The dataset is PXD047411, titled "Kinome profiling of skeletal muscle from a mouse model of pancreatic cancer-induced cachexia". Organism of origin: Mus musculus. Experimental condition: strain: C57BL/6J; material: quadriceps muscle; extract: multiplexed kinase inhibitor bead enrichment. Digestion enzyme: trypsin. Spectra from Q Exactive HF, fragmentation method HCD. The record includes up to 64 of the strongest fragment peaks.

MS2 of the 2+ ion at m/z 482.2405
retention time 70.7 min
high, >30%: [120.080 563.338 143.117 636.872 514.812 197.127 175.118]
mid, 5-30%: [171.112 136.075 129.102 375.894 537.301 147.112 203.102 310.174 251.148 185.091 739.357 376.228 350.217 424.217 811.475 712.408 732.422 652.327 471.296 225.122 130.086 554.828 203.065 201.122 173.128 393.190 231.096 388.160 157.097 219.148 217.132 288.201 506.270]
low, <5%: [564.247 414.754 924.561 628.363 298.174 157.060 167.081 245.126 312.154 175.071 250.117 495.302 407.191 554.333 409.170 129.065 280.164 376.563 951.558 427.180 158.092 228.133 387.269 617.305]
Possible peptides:
* [Gln->pyro-Glu]-QLSDLNYK (confidence 0.99)
Chemical formula: C43H66N10O15 | Intensity explained: 21% | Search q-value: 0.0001 | Order taken from the database: Q1-L2
Ions assigned: 129.102 -> y1-H2O, 130.086 -> y1-NH3, 136.075 -> Y immonium, 147.112 -> y1, 197.127 -> a2, 225.122 -> b2, 310.174 -> y2, 312.154 -> b3, 407.191 -> y3-NH3, 409.170 -> b4-H2O, 424.217 -> y3, 427.180 -> b4, 537.301 -> y4, 652.327 -> y5, 739.357 -> y6